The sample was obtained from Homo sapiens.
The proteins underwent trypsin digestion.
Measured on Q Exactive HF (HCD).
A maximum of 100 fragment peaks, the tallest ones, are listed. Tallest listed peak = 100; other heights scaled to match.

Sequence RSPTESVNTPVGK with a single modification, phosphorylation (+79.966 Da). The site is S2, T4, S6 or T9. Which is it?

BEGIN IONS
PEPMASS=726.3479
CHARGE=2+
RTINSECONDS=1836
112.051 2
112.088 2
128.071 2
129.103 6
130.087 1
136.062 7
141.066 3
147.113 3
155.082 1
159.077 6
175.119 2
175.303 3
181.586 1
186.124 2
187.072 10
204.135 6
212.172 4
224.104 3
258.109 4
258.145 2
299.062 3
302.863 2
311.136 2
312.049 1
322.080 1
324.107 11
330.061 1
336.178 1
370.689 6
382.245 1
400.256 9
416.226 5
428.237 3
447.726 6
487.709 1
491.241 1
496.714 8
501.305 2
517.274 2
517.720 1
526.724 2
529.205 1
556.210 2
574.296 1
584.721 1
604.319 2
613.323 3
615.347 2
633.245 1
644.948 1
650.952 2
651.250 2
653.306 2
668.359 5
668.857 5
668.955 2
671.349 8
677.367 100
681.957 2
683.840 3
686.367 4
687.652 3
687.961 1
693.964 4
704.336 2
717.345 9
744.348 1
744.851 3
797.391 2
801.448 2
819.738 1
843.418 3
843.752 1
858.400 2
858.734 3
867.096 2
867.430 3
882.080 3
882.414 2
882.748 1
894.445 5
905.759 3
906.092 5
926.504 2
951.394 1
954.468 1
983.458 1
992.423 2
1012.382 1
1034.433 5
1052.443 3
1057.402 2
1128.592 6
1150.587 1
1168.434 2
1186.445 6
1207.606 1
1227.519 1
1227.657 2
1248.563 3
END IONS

Answer: S2 (RS(+79.97)PTESVNTPVGK). ion(s): b2 at 324.107 and y11 at 1128.592 | fits: S2 | does not fit: T4. When tested against b2 at 324.107, b5 at 651.250 and y11 at 1128.592, the placement at S2 holds and the placement at S6 does not. The signal assigned to b2 at 324.107, y5 at 501.305 and y11 at 1128.592 is compatible with S2 and not with T9.

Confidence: almost certain, 99%
Peak labels: 677.367 precursor-H3PO4(2+), 324.107 b2, 717.345 precursor-H2O(2+), 400.256 y4, 204.135 y2, 129.103 y1-H2O, 1128.592 y11, 1034.433 b9-H2O, 147.113 y1, 1052.443 b9, 1248.563 b11, 501.305 y5, 615.347 y6, 651.250 b5, 112.088 R-NH3 immonium, 186.124 y2-H2O, 801.448 y8, 526.724 b9(2+), 1207.606 b12-H3PO4, 954.468 b9-H3PO4, 1150.587 b11-H3PO4, 951.394 b8, 130.087 y1-NH3, 517.720 b9-H2O(2+), 382.245 y4-H2O, 633.245 b5-H2O